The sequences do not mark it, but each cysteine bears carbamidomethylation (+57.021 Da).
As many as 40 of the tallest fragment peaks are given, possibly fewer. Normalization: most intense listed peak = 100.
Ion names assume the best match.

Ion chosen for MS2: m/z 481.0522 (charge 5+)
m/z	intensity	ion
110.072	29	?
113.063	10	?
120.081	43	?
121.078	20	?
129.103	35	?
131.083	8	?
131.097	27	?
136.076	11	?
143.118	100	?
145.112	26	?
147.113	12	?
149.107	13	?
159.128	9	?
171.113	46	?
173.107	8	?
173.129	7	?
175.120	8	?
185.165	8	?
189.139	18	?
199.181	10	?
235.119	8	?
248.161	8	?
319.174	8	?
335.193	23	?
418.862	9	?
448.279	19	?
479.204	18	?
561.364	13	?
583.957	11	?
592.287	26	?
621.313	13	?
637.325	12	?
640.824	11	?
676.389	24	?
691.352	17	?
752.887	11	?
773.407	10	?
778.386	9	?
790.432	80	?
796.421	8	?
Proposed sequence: not identified
Observed mass: 2400.225 Da

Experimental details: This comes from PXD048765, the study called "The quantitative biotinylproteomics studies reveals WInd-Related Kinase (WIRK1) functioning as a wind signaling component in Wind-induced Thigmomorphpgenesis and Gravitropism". The sample was taken from Arabidopsis thaliana. The sample: material: aerial parts; treatment: wind 4 m/s for 5 min; genotype: MKK1-TurboID transgenic. Acquisition was done on Orbitrap Fusion Lumos.